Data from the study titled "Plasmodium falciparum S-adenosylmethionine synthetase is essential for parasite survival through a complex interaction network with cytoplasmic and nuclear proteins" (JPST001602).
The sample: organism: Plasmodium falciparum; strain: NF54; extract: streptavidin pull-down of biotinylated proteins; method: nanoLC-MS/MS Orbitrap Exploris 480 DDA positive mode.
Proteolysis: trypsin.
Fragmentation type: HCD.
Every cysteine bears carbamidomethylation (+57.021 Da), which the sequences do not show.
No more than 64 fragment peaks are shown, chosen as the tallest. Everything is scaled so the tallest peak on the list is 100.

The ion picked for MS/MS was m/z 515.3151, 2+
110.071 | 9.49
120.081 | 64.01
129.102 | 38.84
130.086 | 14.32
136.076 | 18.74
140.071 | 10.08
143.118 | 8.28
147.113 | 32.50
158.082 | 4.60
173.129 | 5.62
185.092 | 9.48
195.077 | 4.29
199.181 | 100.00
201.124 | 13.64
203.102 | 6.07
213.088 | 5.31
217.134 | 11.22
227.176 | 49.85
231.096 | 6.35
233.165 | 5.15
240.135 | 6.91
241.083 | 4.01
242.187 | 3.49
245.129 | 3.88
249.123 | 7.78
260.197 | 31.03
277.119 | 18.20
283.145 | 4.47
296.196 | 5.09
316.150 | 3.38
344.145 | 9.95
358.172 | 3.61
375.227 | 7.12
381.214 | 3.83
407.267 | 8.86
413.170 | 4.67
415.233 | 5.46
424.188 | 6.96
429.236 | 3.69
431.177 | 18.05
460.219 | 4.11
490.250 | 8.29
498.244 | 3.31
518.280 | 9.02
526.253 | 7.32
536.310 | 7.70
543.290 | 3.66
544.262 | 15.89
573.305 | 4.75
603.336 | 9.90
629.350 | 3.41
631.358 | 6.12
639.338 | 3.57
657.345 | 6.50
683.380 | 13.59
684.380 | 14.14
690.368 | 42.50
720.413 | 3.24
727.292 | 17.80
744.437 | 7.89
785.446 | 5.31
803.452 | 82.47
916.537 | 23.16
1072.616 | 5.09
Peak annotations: 129.10 [y1-H2O+] | 130.09 [y1-NH3+] | 147.11 [y1+] | 173.13 [internal-LS-CO] | 199.18 [a2+] | 201.12 [internal-LS] | 227.18 [b2+] | 242.19 [y2-H2O+] | 260.20 [y2+] | 316.15 [internal-SLD] | 344.15 [internal-LDD] | 375.23 [y3+] | 429.24 [internal-LSLD] | 431.18 [internal-SLDD] | 490.25 [y4+] | 603.34 [y5+] | 690.37 [y6+] | 785.45 [y7-H2O+] | 803.45 [y7+] | 916.54 [y8+]
Hits:
1. ILLSLDDIK (99%)
Molecular formula: C47H84N10O15
Bonds covered: 8 of 8
Probable co-eluting peptide: ETPFTNILIHAYK [z=3] - 231.10 [b2+] | 381.21 [y3+] | 631.36 [y5+] | 744.44 [y6+] | 1072.62 [y9+]